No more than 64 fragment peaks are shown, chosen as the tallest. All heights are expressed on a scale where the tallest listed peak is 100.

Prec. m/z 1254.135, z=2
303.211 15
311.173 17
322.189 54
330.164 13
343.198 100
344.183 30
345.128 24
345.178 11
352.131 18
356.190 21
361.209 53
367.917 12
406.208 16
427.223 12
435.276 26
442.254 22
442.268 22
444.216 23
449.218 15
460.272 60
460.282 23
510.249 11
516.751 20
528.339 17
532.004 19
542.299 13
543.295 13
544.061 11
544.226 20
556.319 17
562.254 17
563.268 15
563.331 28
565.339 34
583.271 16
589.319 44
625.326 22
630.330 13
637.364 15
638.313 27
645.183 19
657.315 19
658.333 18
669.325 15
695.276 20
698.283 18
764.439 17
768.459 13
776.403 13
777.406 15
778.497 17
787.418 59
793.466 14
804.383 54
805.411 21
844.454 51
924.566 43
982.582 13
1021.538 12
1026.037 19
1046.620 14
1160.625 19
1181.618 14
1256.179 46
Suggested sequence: LSQVNDFPSTM(ox)PEGNVIVQIFR
Confidence: 90%
Chemical formula: C111H175N29O35S
Explained intensity: 14%
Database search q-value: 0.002
From protein: photosystem I (psaB, D9IXI4)
Position in protein: 339-360
Ions assigned: b3-18 311.173; y2 322.189; y3 435.276; b5 542.299; y4 563.331; b6 657.315; b7 804.383

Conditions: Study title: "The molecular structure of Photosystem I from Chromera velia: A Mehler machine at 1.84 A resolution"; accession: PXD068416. Material from Chromera velia was analysed. Enzymatic digestion was performed using trypsin. Mass spectrometer: timsTOF SCP.